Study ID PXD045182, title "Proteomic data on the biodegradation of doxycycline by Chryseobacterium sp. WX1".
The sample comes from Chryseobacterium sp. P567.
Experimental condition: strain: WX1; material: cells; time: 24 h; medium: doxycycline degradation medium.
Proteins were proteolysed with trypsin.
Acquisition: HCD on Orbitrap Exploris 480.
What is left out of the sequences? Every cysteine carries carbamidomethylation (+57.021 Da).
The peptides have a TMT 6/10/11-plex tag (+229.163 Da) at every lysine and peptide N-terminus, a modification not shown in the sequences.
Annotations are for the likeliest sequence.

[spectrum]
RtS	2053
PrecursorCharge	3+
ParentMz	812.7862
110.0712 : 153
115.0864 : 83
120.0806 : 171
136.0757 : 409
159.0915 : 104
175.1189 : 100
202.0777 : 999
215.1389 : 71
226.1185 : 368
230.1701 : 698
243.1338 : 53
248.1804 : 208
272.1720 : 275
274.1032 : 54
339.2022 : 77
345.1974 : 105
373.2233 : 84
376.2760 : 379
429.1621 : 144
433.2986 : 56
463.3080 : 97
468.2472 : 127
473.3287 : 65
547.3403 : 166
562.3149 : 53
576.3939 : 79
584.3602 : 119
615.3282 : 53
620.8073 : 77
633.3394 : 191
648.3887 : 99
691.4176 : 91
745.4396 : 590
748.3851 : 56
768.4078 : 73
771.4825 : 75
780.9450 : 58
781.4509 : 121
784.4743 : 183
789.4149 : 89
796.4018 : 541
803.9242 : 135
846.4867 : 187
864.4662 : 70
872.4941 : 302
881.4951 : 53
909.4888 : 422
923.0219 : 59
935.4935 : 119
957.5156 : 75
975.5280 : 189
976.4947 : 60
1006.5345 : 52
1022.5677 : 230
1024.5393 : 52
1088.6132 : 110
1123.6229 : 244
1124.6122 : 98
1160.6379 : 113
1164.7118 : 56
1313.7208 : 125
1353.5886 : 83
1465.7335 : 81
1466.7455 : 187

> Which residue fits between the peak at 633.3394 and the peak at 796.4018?
Observed 163.0624, residue mass 163.0633, matched to tyrosine (Y).

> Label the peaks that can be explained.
{"376.2760": "y(1) +K", "547.3403": "y(3) +GN", "648.3887": "y(4) +T", "745.4396": "y(5) +P", "373.2233": "y(5)^2", "846.4867": "y(6) +T", "975.5280": "y(7) +E", "1088.6132": "y(8) +I", "1313.7208": "y(10) +PQ", "633.3394": "b(5)", "796.4018": "b(6) +Y", "909.4888": "b(7) +L", "1022.5677": "b(8) +I", "1123.6229": "b(9) +T", "957.5156": "y(7)-H2O", "615.3282": "b(5)-H2O", "768.4078": "a(6)", "881.4951": "a(7)", "339.2022": "int. PQI", "468.2472": "int. PQIE", "136.0757": "immonium Y", "230.1701": "intact tag"}

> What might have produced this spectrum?
ATGSSYLITPQIETPTGNK [very strong, 99%]

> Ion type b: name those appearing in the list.
b5, b6, b7, b8 and b9.

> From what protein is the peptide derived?
T9SS type A sorting domain-containing protein (EU348_08875, A0A411DLN2, Chryseobacterium indologenes), residues 79 to 97.